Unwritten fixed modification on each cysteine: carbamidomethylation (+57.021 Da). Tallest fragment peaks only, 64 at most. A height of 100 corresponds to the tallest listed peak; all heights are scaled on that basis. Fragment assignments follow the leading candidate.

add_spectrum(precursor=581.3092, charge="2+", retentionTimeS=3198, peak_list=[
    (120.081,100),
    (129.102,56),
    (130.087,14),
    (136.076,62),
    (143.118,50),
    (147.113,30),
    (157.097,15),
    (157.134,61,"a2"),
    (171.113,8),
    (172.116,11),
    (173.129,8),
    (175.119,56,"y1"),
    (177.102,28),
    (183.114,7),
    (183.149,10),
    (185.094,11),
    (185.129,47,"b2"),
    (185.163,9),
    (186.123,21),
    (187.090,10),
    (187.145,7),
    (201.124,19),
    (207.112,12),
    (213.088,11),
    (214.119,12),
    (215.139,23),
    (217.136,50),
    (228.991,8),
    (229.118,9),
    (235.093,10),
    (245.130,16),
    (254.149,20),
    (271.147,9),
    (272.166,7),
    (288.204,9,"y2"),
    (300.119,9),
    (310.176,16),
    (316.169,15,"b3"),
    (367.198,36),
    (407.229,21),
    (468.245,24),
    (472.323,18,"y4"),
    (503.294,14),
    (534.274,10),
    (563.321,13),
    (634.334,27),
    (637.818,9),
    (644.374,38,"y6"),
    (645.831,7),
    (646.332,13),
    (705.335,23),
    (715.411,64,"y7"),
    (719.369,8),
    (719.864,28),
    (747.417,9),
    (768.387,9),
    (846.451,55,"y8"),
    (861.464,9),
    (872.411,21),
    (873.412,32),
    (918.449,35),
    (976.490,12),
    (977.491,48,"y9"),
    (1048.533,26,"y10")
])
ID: IAMMAGDLALR - 0.99
Error: -0.6 ppm
Explained intensity: 29%

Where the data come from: Sample details: organism: Metallosphaera javensis; material: whole cells; treatment: none (host monoculture). Enzymatic digestion was performed using trypsin. Instrument = Orbitrap Exploris 480; fragmentation = HCD.